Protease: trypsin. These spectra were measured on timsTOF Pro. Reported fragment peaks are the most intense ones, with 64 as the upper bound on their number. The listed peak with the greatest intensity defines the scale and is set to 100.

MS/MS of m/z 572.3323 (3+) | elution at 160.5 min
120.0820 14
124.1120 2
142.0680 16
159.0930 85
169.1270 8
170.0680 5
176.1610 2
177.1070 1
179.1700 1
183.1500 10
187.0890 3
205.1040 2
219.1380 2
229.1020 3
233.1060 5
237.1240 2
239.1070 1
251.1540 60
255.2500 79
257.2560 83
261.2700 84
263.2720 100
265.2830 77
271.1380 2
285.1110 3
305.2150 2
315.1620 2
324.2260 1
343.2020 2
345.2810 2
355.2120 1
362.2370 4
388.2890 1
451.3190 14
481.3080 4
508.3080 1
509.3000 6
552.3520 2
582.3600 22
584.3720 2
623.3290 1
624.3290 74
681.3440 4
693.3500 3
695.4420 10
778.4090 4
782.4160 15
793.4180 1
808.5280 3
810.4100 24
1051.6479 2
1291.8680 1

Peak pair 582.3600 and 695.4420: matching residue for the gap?
With a residue mass of 113.0841, leucine or isoleucine (L/I) matches the gap of 113.0820.

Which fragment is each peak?
y1 +K[+304.2071] = 451.3190; y2 +M = 582.3600; y3 +L = 695.4420; y4 +L = 808.5280; b1 +[+304.2071]-G = 362.2370; b2 +F = 509.3000; b3 +D = 624.3290; b4 +W = 810.4100; a2 = 481.3080; a4 = 782.4160; int(PLL) = 324.2260; immonium F = 120.0820; immonium W = 159.0930; intact tag = 305.2150

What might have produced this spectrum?
[+304.2071]-GFDWPLLMK[+304.2071]
Assignment confidence: 99%